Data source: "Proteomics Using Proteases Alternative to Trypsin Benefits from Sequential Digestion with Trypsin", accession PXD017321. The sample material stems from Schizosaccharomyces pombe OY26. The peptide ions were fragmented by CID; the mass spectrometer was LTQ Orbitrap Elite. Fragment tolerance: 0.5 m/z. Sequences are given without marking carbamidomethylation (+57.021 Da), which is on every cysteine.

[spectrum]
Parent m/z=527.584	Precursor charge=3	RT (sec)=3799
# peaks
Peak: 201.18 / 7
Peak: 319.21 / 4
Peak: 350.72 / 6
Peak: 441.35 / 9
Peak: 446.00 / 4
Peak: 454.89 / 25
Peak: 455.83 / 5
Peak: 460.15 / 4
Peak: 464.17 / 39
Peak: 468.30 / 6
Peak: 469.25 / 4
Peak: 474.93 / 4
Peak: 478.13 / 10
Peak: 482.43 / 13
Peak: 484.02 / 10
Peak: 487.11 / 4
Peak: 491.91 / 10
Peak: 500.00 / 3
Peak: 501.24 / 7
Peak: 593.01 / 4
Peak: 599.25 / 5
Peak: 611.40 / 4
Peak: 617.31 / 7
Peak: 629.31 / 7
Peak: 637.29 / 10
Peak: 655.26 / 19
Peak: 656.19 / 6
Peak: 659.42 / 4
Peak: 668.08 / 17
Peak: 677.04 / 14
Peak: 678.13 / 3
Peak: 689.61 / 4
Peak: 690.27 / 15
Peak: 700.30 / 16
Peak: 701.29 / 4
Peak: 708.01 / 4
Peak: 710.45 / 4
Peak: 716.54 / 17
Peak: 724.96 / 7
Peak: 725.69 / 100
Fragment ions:
y4	468.30
y5 +M	599.25
y6 +T	700.30
y8(2+) +PE	464.17
y12(2+)	677.04
b6	655.26
b8(2+) +PE	441.35
b9(2+) +T	491.91
b12(2+) +MHQ	690.27
b13(2+) +A	725.69
b13(3+)	484.02
b6-18	637.29
b13-18(2+)	716.54
a2	201.18
b6 isotope	656.19
y6 isotope	701.29
Top hit: DLSHTTPETMHQAL
Conf.: high
Molecular formula: C66H105N19O24S
Explained intensity: 65%
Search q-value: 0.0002
Residues the ladder does not order: D1-L2, S3-T6, P7-E8, H11-Q12